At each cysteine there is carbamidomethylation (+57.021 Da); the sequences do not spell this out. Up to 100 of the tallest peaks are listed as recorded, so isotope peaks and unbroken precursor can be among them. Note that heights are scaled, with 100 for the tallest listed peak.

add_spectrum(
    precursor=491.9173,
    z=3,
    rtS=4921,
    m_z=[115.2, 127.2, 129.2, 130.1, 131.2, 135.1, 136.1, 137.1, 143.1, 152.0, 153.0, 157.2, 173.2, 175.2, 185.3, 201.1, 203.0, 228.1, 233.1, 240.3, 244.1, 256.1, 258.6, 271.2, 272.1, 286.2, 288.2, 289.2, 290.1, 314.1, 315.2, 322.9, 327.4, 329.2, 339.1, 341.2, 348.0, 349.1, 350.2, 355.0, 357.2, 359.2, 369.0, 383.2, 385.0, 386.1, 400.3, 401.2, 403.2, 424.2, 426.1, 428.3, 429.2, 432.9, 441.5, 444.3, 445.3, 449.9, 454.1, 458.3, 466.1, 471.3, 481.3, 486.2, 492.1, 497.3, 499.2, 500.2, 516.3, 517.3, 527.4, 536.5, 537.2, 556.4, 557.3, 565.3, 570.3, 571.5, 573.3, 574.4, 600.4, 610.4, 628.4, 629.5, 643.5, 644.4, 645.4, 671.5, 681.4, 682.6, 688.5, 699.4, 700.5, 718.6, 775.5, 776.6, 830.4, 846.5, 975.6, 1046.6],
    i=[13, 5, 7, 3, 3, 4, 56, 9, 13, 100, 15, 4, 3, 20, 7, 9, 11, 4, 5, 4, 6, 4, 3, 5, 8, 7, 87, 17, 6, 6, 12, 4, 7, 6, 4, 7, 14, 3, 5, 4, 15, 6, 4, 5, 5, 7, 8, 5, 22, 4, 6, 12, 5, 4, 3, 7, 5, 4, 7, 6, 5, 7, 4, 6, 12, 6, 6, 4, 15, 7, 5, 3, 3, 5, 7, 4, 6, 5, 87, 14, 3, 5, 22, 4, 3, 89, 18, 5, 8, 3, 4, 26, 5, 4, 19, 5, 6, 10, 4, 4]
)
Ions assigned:
175.2: y1
288.2: y2
403.2: y3
516.3: y4
573.3: y5
644.4: y6
775.5: y7
846.5: y8
975.6: y9
1046.6: y10
143.1: b2
315.2: b4
428.3: b5
499.2: b6
628.4: b7
699.4: b8
830.4: b9
157.2: y1-H2O
556.4: y5-NH3
481.3: b6-H2O
681.4: b8-H2O
115.2: a2
574.4: y5 iso1
629.5: b7 iso1
645.4: y6 iso1
682.6: b8-H2O iso1
700.5: b8 iso1
776.6: y7 iso1
Likeliest peptide: AAGDLAEAMAGLDLR (confident, 99%)
Modified residues: none
Calculated monoisotopic mass: 1472.7293 Da
Mass error: +0.5 ppm
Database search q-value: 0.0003
From protein: Adenosine 5'-phosphosulfate reductase (cysH, A0A1S1P297)
Protein's organism: Methylorubrum extorquens
Order not shown by the fragments: G3-D4

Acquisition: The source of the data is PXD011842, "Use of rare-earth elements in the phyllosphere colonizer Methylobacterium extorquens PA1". organism=Methylorubrum extorquens PA1. The proteins had been digested by trypsin. The spectra come from Orbitrap Fusion, and fragmentation was by HCD. Expect fragment mass errors of up to 0.5 m/z.